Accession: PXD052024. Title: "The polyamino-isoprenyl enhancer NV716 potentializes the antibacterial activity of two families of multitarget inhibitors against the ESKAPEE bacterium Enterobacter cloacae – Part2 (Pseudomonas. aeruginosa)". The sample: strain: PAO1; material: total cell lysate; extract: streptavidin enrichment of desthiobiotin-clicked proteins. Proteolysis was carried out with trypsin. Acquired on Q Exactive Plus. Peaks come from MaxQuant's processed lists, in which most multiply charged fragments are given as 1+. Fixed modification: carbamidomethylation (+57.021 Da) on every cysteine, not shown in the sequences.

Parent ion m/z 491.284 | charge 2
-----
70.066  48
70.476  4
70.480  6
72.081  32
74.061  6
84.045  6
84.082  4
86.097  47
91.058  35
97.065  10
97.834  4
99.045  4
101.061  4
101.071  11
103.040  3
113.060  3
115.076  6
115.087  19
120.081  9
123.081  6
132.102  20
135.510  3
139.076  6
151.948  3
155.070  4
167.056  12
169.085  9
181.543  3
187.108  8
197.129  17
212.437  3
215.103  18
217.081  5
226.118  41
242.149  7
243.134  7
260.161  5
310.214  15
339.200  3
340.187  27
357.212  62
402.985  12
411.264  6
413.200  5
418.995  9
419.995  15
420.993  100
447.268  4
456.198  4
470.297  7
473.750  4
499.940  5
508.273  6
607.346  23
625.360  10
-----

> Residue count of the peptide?
Number of residues: 9.

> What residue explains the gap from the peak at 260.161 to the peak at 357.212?
The distance between the peaks is 97.051, which fits the residue mass of proline (P), 97.053.

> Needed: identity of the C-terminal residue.
L/I = leucine or isoleucine.

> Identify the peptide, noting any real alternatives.
* VDTPVLPQL	99%

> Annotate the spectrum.
357.212 is y3, 70.066 is imm P, 86.097 is imm L/I, 226.118 is PQ internal, 72.081 is imm V, 340.187 is y3-NH3, 607.346 is b6-H2O, 132.102 is y1, 215.103 is b2, 197.129 is PV internal, 310.214 is PVL internal, 101.071 is imm Q, 625.360 is b6, 187.108 is a2, 243.134 is y2-NH3, 470.297 is y4, 242.149 is y2-H2O, 84.045 is imm Q-NH3, 411.264 is TPVL internal, 74.061 is imm T, 413.200 is b4, 260.161 is y2, 217.081 is DT internal, 339.200 is y3-H2O